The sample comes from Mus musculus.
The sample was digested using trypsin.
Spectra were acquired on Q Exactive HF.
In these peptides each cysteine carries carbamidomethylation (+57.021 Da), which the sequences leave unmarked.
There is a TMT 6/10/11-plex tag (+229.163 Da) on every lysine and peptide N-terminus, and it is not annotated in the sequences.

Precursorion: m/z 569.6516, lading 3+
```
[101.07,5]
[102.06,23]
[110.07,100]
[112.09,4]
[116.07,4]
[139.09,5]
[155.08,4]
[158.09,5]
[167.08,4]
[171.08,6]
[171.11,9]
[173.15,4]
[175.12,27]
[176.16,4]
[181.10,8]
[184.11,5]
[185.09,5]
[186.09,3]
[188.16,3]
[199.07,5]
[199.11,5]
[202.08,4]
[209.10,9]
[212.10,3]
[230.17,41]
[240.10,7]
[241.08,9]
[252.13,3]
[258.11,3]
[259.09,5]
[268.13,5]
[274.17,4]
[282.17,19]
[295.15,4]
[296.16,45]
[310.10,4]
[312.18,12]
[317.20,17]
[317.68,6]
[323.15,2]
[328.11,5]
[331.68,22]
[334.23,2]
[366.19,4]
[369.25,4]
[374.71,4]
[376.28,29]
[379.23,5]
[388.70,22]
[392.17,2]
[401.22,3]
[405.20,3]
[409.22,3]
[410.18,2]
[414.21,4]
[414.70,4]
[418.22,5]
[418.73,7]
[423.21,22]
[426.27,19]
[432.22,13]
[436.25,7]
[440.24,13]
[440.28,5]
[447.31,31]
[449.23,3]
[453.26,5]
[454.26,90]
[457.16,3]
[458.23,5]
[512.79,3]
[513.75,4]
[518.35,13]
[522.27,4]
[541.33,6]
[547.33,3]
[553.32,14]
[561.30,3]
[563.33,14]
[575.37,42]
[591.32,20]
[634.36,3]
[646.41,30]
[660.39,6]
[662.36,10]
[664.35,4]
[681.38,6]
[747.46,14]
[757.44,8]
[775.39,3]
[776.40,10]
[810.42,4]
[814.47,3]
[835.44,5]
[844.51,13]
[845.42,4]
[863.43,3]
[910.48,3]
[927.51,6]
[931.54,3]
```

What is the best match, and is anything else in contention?
SHHANSPTAGAAK
Probability correct: 0.99

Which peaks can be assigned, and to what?
imm(H) at 110.07 | AN-CO internal at 158.09 | SP-H2O internal at 167.08 | PT-CO internal at 171.11 | PT-H2O internal at 181.10 | SP internal at 185.09 | AN internal at 186.09 | PT internal at 199.11 | NS internal at 202.08 | HA internal at 209.10 | tag ion at 230.17 | b(3)++ at 296.16 | b(1) at 317.20 | HAN internal at 323.15 | b(4)++ at 331.68 | y(1) at 376.28 | b(5)++ at 388.70 | HANS internal at 410.18 | b(6)-H2O++ at 423.21 | a(2) at 426.27 | b(6)++ at 432.22 | b(2)-H2O at 436.25 | y(2) at 447.31 | b(2) at 454.26 | y(3) at 518.35 | b(8)-H2O++ at 522.27 | a(3) at 563.33 | y(4) at 575.37 | b(3) at 591.32 | a(4) at 634.36 | y(5) at 646.41 | b(4) at 662.36 | y(6) at 747.46 | b(5) at 776.40 | a(6) at 835.44 | y(7) at 844.51 | b(6)-H2O at 845.42 | b(6) at 863.43 | y(8) at 931.54